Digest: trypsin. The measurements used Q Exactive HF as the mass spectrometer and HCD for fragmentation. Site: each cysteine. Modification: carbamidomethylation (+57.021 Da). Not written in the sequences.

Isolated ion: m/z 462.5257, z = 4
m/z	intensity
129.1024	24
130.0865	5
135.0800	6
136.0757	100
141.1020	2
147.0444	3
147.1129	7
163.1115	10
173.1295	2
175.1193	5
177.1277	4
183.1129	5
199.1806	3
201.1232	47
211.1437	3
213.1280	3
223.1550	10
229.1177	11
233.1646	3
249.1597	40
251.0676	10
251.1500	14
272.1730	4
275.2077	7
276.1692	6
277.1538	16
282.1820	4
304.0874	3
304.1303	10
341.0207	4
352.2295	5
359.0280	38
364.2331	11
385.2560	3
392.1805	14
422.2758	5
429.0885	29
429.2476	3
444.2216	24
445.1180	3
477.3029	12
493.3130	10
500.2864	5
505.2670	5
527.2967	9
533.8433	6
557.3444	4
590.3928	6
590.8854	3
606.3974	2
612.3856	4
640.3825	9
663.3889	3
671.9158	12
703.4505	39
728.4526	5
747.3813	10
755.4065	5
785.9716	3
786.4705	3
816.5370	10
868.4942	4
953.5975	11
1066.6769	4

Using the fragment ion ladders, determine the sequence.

The precursor appears at m/z 462.5257 with charge 4+; its neutral mass is 1846.074 Da.

Reading from the C-terminal end, the y series starts at water plus a proton (19.018):
y1 147.1129: +128.0951 = K
y2 275.2077: +128.0948 = K
y3 422.2758: +147.0681 = F
y4 493.3130: +71.0372 = A
y5 606.3974: +113.0844 = L/I
y6 703.4505: +97.0531 = P
y7 816.5370: +113.0865 = L/I
y8 953.5975: +137.0605 = H
y9 1066.6769: +113.0794 = L/I
Gap between the last y ion and the whole peptide (MH+): 780.40 = residues not identified by this step

The b-ion series, read from the N-terminus, with a start of 1.007 (one proton):
b2 277.1538: +276.1465 = tentatively L/I + Y, order unknown
b3 392.1805: +115.0267 = D
b4 505.2670: +113.0865 = L/I

Joining the ladders at b 505.2670 and y 1066.6769: 276.14 = tentatively L/I + Y, order unknown

Partial sequence: (276.1465 Da)DL(276.14 Da)LHLPLAFKK. Leu and Ile weigh the same, so both are written L.

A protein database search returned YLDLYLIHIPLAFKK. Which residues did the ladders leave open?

276.1465 Da is YL, whose residues add up to 276.147.
276.14 Da is YL, whose residues add up to 276.147.
Its calculated mass is 1846.076 Da, and the precursor gives 1846.074.

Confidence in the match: 99%
Assigned peaks:
147.1129: y1
275.2077: y2
422.2758: y3
493.3130: y4
606.3974: y5
703.4505: y6
352.2295: y6^2
816.5370: y7
953.5975: y8
477.3029: y8^2
1066.6769: y9
533.8433: y9^2
671.9158: y11^2
728.4526: y12^2
785.9716: y13^2
277.1538: b2
392.1805: b3
505.2670: b4
129.1024: y1-H2O
130.0865: y1-NH3
249.1597: a2
201.1232: LD-CO internal
211.1437: IP internal
223.1550: IH-CO internal
229.1177: LD internal
251.1500: IH internal
276.1692: FK internal
282.1820: PLA internal
364.2331: LIH internal
429.2476: PLAF internal
527.2967: YLIH internal
557.3444: PLAFK internal
136.0757: immonium Y
786.4705: y13^2 13C